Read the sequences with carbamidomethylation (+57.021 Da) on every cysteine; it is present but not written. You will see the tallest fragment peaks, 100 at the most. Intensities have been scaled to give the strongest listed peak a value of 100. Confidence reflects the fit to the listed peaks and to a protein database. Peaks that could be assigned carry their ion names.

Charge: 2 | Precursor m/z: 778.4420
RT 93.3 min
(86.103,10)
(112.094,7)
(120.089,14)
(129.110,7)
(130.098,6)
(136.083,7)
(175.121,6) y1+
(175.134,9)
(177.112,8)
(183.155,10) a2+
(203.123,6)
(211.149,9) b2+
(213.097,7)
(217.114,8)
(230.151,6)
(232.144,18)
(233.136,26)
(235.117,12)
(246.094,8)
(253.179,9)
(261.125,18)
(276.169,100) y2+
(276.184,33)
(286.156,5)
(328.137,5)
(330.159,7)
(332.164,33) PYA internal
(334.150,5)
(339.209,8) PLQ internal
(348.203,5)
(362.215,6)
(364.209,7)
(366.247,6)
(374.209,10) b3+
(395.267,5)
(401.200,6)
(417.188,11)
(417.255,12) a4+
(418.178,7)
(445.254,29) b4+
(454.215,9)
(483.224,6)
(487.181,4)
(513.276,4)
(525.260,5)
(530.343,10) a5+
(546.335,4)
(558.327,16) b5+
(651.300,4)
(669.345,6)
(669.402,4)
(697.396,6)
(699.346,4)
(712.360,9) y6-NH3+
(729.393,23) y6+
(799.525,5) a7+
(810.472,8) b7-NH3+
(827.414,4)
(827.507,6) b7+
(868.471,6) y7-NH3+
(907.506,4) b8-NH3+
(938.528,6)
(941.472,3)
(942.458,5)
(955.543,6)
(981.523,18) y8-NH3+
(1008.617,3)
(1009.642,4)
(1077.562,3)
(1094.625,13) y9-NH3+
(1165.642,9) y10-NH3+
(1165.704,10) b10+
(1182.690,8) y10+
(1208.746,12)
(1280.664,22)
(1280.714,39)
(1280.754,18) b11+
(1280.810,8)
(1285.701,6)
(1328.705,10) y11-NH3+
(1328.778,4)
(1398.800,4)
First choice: LPYALLRPLQDTR
Probability correct: 0.99
Modified residues: none
Error: -12.1 ppm
Cleavages seen: 8 of 12
Measured neutral mass: 1554.869 Da
Order not shown by the fragments: L1-P2, L6-R7, P8-Q10

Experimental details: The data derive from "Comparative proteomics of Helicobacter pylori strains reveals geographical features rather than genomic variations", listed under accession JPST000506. The sample: organism: Helicobacter pylori. Enzyme: trypsin.